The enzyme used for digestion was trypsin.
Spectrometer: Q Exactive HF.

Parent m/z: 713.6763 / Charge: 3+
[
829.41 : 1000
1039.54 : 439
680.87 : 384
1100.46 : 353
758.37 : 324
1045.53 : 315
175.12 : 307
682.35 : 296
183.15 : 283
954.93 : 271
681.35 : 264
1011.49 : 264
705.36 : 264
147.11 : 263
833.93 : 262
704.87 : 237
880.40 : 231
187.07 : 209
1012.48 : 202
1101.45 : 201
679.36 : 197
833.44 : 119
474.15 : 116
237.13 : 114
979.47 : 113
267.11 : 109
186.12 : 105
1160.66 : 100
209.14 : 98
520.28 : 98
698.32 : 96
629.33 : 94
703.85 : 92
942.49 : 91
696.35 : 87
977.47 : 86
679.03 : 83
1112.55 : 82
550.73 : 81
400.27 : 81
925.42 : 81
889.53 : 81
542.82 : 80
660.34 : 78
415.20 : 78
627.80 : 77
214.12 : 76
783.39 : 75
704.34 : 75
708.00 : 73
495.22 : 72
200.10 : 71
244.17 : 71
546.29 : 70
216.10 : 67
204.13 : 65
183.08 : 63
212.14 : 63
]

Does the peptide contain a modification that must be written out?
Yes, namely carbamidomethylation on C9.

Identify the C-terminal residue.
Lysine (K)

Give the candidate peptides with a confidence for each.
- ADGDDPLKC[Carbamidomethyl]QPIAENDRPK	very strong, 99%

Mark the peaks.
y1 = 147.11 | b2 = 187.07 | a3 = 216.10 | y2 = 244.17 | y3 = 400.27 | b5 = 474.15 | y9^2+ = 520.28 | b10^2+ = 550.73 | y5 = 629.33 | precursor-17^3+ = 708.00 | y6 = 758.37 | y7 = 829.41 | y14^2+ = 833.44 | y8 = 942.49 | y9 = 1039.54 | b10 = 1100.46